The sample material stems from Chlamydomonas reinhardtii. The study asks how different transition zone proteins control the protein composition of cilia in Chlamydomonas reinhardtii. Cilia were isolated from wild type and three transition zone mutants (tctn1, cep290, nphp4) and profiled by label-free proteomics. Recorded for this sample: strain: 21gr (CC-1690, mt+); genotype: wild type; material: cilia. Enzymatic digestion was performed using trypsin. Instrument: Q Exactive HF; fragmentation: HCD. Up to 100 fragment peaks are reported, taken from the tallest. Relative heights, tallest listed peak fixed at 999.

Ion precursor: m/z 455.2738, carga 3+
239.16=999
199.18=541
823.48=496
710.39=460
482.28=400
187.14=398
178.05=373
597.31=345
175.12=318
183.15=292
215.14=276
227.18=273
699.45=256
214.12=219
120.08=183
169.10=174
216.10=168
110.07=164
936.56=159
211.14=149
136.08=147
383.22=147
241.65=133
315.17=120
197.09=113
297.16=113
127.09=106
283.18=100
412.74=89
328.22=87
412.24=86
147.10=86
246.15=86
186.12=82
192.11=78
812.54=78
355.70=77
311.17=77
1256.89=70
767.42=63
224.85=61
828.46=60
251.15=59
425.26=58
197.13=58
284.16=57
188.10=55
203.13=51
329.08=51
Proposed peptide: VNTLIIIDVHAR (very high)
Mods: none
Molecular formula: C61H106N18O17
Error: +0.9 ppm
Matched intensity: 41%
Cleavages seen: 10 of 11
Residues whose order the peaks leave open: V1-N2
Identified fragments:
- 110.07: immonium H
- 175.12: y1
- 186.12: a2
- 192.11: y3++
- 197.09: b2-NH3
- 214.12: b2
- 241.65: y4++
- 246.15: y2
- 297.16: b3-H2O
- 315.17: b3
- 328.22: internal TLI
- 355.70: y6++
- 383.22: y3
- 412.24: y7++
- 412.74: y7++ isotope
- 482.28: y4
- 597.31: y5
- 710.39: y6
- 823.48: y7
- 936.56: y8